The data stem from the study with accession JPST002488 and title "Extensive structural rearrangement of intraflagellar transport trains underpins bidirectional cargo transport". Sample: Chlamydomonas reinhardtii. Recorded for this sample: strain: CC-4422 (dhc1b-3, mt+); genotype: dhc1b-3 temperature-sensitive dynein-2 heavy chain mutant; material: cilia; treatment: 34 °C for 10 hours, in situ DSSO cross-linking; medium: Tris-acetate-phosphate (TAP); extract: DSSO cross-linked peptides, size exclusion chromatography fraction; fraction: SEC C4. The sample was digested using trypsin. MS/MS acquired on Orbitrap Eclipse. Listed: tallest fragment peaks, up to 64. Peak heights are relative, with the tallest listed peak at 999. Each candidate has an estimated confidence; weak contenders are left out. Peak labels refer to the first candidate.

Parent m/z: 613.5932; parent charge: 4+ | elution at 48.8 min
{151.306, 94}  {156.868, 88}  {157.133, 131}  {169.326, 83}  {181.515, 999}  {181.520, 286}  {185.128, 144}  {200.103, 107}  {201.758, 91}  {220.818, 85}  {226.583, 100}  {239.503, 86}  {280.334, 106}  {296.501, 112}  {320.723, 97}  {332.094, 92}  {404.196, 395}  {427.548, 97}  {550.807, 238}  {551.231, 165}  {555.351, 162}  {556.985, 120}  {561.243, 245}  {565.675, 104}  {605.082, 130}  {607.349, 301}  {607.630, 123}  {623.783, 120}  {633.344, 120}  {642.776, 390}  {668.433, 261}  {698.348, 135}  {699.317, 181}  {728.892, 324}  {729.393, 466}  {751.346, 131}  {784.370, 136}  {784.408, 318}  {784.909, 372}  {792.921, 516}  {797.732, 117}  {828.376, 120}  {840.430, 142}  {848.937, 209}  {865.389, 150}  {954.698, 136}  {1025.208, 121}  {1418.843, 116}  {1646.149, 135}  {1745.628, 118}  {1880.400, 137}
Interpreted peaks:
| m/z | ion |
|---|---|
| 550.807 | y9²⁺ |
| 607.349 | y10²⁺ +L |
| 728.892 | y12²⁺ +NE |
| 792.921 | y13²⁺ +Q |
| 555.351 | b5 |
| 668.433 | b6 +L |
| 784.408 | y13-NH3²⁺ |
| 729.393 | y12²⁺ isotope |
| 784.909 | y13-NH3²⁺ isotope |
Proposed peptide: LKEIALAQQNELGELRQQLEK (confidence 90%)
PTMs: none; Formula: C106H183N31O35; Theoretical neutral mass: 2450.3493 Da; Precursor mass error: -2.3 ppm; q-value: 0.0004; Observed mass: 2450.344 Da; Residues the ladder does not order: L1-A5, A7-Q8, N10-E11, G13-K21